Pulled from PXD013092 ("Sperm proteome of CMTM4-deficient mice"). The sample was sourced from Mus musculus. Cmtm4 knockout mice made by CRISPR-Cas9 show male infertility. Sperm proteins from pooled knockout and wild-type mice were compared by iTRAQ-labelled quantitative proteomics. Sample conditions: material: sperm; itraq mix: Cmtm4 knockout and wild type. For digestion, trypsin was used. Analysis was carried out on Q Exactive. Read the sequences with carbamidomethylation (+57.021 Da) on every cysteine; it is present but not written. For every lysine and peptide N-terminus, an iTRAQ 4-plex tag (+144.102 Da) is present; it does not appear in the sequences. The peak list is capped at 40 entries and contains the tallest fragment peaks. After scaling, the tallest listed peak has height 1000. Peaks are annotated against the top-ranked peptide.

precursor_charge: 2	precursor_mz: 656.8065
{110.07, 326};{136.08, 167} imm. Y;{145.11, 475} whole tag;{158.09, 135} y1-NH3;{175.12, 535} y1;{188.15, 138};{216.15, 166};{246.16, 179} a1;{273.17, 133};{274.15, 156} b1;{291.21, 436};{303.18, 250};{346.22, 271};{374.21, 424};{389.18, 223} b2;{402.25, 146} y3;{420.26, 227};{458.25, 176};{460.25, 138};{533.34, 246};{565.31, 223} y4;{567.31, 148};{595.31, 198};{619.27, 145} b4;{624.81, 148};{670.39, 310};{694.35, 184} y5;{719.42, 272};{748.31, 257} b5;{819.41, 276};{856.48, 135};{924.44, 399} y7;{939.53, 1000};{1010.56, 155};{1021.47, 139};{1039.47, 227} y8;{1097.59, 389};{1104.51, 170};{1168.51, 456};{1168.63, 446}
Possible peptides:
1) EDTEEYNLR, confident, 99%
Modified residues: only the fixed ones; Explained intensity: 32%; Observed mass: 1311.598 Da